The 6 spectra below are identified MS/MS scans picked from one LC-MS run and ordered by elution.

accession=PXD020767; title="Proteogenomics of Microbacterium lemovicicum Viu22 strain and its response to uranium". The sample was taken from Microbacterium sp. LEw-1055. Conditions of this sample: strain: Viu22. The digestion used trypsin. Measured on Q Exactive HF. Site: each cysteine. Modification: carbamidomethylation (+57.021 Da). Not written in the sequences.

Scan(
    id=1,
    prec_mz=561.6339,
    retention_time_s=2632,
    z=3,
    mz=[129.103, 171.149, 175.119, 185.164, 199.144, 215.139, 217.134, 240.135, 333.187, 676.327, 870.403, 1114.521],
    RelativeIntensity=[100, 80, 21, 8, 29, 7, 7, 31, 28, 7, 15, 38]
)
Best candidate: VVIEKPFGHDLDSAR (confidence 0.90)
Mass error: +0.7 ppm; Cleavages seen: 6 of 14
Peak labels:
| m/z | ion |
|---|---|
| 171.149 | a2 |
| 175.119 | y1 |
| 199.144 | b2 |
| 333.187 | y3 |
| 676.327 | y6 |
| 870.403 | y8 |
| 1114.521 | y10 |

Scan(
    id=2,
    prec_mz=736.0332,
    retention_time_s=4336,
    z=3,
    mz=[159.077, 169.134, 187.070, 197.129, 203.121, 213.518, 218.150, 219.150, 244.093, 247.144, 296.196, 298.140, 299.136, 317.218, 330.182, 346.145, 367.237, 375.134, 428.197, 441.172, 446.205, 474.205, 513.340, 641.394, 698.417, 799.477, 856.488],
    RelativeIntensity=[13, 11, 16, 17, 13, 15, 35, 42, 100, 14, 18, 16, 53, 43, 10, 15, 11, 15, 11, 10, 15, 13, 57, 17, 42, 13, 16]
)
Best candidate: GADMVFVTAGEGGGTGTGGAPVVAK (confidence 0.90)
Mass error: +1.9 ppm; Cleavages seen: 10 of 24; Protein: Cell division protein FtsZ (ftsZ, A0A2T7WW93); Location: 92-116
Peak labels:
| m/z | ion |
|---|---|
| 159.077 | int. GT |
| 169.134 | int. PV-CO |
| 187.070 | int. AD |
| 197.129 | int. PV |
| 218.150 | y2 |
| 219.150 | int. VF-CO |
| 244.093 | b3 |
| 247.144 | int. VF |
| 296.196 | int. PVV |
| 317.218 | y3 |
| 346.145 | int. DMV |
| 367.237 | int. APVV |
| 375.134 | b4 |
| 446.205 | a5 |
| 474.205 | b5 |
| 513.340 | y5 |
| 641.394 | y7 |
| 698.417 | y8 |
| 799.477 | y9 |
| 856.488 | y10 |

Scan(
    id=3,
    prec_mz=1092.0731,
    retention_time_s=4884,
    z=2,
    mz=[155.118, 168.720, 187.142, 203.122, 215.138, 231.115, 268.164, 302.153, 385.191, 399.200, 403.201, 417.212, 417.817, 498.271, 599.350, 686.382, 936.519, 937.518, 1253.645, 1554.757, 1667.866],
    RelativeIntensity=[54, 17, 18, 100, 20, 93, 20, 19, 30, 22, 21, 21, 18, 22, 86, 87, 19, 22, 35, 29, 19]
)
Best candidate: VMATLLDSVTTDHISPAGNIK (confidence 0.90)
Mass error: +0.6 ppm; Cleavages seen: 9 of 20
Peak labels:
| m/z | ion |
|---|---|
| 187.142 | int. TL-CO |
| 203.122 | a2 |
| 215.138 | int. TL |
| 231.115 | b2 |
| 302.153 | b3 |
| 385.191 | b4-H2O |
| 403.201 | b4 |
| 498.271 | b5-H2O |
| 599.350 | y6 |
| 686.382 | y7 |
| 936.519 | y9 |
| 937.518 | y9 M+1 |
| 1253.645 | y12 |
| 1554.757 | y15 |
| 1667.866 | y16 |

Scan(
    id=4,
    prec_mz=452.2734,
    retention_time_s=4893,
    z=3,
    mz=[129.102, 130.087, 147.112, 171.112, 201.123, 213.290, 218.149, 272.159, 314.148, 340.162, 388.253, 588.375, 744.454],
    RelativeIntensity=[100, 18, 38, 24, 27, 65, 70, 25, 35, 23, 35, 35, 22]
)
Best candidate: AGANAILGVSLAVAK (confidence 0.90)
Mass error: +0.3 ppm; Cleavages seen: 6 of 14
Peak labels:
| m/z | ion |
|---|---|
| 129.102 | y1-H2O |
| 130.087 | y1-NH3 |
| 147.112 | y1 |
| 171.112 | int. LG |
| 201.123 | y2-NH3 |
| 218.149 | y2 |
| 272.159 | int. SLA |
| 314.148 | b4 |
| 388.253 | y4 |
| 588.375 | y6 |
| 744.454 | y8 |

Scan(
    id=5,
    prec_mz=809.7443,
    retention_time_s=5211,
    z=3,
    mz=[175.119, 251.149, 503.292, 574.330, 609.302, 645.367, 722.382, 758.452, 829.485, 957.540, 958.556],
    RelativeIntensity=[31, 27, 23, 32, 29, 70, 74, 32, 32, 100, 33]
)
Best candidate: HIDTAAIYGNEEGVGAAIAASGLAR (confidence 0.90)
Mass error: -3.3 ppm; Cleavages seen: 10 of 24
Peak labels:
| m/z | ion |
|---|---|
| 175.119 | y1 |
| 251.149 | b2 |
| 503.292 | y5 |
| 574.330 | y6 |
| 609.302 | b6 |
| 645.367 | y7 |
| 722.382 | b7 |
| 758.452 | y8 |
| 829.485 | y9 |
| 957.540 | y11 |

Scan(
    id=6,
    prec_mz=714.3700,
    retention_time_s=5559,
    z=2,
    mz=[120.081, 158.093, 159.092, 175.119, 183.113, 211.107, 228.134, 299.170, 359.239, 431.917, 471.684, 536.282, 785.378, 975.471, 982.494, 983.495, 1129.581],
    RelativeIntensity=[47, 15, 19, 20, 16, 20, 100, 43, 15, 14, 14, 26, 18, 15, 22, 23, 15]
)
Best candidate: INAFGFIETPYR (confidence 0.90)
Mass error: +0.7 ppm; Cleavages seen: 5 of 11; Protein: DNA-directed RNA polymerase subunit beta (rpoB, A0A2T7WJE0); Location: 495-506
Peak labels:
| m/z | ion |
|---|---|
| 120.081 | imm. F |
| 158.093 | y1-NH3 |
| 175.119 | y1 |
| 211.107 | b2-NH3 |
| 228.134 | b2 |
| 299.170 | b3 |
| 536.282 | y4 |
| 982.494 | y8 |
| 983.495 | y8 M+1 |
| 1129.581 | y9 |